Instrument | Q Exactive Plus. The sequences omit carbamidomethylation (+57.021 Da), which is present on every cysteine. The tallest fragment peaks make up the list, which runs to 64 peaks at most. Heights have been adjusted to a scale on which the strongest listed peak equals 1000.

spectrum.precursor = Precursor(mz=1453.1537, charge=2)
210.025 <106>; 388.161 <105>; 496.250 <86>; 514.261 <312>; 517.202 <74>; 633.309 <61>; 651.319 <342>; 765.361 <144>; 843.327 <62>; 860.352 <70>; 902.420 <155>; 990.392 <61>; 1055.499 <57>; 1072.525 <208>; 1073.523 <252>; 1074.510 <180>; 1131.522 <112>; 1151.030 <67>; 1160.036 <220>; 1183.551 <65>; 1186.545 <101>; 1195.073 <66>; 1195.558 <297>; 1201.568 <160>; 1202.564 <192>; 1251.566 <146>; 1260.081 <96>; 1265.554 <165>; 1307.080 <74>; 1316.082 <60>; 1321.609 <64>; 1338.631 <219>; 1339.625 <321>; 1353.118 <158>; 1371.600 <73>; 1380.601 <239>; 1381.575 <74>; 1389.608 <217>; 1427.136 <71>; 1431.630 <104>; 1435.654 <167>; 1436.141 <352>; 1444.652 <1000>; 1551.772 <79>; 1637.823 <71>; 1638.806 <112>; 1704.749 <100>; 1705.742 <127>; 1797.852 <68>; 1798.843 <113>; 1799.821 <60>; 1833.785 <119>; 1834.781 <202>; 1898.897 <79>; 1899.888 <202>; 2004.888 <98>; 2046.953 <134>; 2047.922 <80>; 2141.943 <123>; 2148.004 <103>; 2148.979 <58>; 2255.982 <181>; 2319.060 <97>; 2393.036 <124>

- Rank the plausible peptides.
  SNWEAGNTFTCSVLHEGLHNHHTEK [0.99]

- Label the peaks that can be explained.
  precursor-NH3²⁺: 1444.652
y5: 651.319
y11 M+1: 1339.625
y4: 514.261
y9 M+1: 1073.523
y11: 1338.631
y9: 1072.525
b16 M+1: 1834.781
y10 M+1: 1202.564
y9 M+2: 1074.510
y10: 1201.568
y7: 902.420
y6: 765.361
b15 M+1: 1705.742
b16: 1833.785
y15 M+1: 1798.843
y14 M+1: 1638.806
b3: 388.161
y21-NH3²⁺: 1186.545
b15: 1704.749
y4-H2O: 496.250
y16: 1898.897
b23-NH3²⁺: 1307.080
b4: 517.202
b24-NH3²⁺: 1371.600
y14: 1637.823
b8: 860.352
y15: 1797.852
y20-NH3²⁺: 1151.030
y10-H2O: 1183.551
y11-NH3: 1321.609
b8-NH3: 843.327
b9-NH3: 990.392
y5-H2O: 633.309
y15 M+2: 1799.821
y9-NH3: 1055.499

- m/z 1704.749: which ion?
  m/z 1704.749 corresponds to b15, i.e. the first 15 residues (SNWEAGNTFTCSVLH), charge 1+.

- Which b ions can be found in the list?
  b3, b4, b8, b15 and b16.